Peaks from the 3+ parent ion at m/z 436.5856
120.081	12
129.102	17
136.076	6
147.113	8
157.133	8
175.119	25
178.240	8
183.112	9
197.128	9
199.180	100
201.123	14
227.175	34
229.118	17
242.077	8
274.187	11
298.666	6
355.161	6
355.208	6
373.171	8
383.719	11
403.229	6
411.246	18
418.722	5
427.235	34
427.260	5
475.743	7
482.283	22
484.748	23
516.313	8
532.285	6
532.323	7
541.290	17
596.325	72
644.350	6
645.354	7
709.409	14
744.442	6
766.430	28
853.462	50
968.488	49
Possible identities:
1. LLLDSGINAHVR 99%
Theoretical neutral mass: 1306.7357 Da
Mass error: -0.6 ppm
Share of listed intensity explained: 81%
Source protein: Caskin-1 (CASKIN1, Q8WXD9)
Position in protein: 239-250
Neutral mass: 1306.735 Da
Order taken from the database: none
Peak annotations: y1 (175.119), a2 (199.180), internal LD-CO (201.123), b2 (227.175), internal LD (229.118), y2 (274.187), y5^2 (298.666), y6^2 (355.208), internal LDSG (373.171), y7^2 (383.719), y3 (411.246), y8-NH3^2 (418.722), y8^2 (427.235), y9-H2O^2 (475.743), y4 (482.283), y9^2 (484.748), y10-H2O^2 (532.285), y10^2 (541.290), y5 (596.325), y6 (709.409), y7 (766.430), y8 (853.462), y9 (968.488)

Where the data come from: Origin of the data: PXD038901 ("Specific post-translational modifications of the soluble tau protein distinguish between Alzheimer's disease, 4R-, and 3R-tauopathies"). The sample originates from Homo sapiens. Recorded for this sample: material: post mortem brain cortex. Digestion enzyme: trypsin. Precursors were fragmented using HCD; instrument: Orbitrap Fusion Lumos.